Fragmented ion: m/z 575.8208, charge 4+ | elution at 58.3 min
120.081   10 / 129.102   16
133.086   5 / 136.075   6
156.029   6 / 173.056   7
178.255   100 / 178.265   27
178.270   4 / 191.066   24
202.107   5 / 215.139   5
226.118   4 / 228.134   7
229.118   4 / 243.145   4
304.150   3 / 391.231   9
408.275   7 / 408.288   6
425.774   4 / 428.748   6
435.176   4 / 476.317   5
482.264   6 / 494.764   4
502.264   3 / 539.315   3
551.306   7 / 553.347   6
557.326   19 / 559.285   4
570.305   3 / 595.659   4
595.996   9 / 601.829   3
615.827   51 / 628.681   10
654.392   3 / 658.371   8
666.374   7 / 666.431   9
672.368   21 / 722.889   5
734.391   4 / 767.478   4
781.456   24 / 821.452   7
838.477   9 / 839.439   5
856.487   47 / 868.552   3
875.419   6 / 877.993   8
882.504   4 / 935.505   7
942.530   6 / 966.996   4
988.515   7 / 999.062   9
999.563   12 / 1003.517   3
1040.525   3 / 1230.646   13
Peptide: INKPERSYLEITPSRVILDG 0.99
PTMs: none
Theoretical neutral mass: 2299.2536 Da
Bonds covered: 10 of 19
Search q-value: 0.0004
From protein: Inter-alpha-trypsin inhibitor heavy chain H5 (ITIH5, Q86UX2)
Protein positions: 748-767
Precursor neutral mass: 2299.254 Da
Order taken from the database: I1-N2, K3-Y8, P13-R15, D19-G20
Peak annotations: imm(Y) 136.08, y2-H2O 173.06, y2 191.07, internal IT 215.14, b2 228.13, internal LD 229.12, internal NK 243.15, y3 304.15, y8^2 428.75, b12^3 482.26, b8^2 494.76, b9^2 551.31, internal PSRVI 553.35, b15^3 595.66, b10^2 615.83, b16^3 628.68, y6-H2O 654.39, b17^3 666.37, internal PSRVIL 666.43, b11^2 672.37, b12^2 722.89, y8-H2O 838.48, y8 856.49, b8 988.52, b17^2 999.06, b17^2 isotope 999.56, b10 1230.65

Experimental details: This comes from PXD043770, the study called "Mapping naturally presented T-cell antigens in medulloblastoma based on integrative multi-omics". Taxonomy: Homo sapiens. The peptides were measured without protease digestion. Fragment spectra were generated by HCD and measured on Orbitrap Fusion Lumos.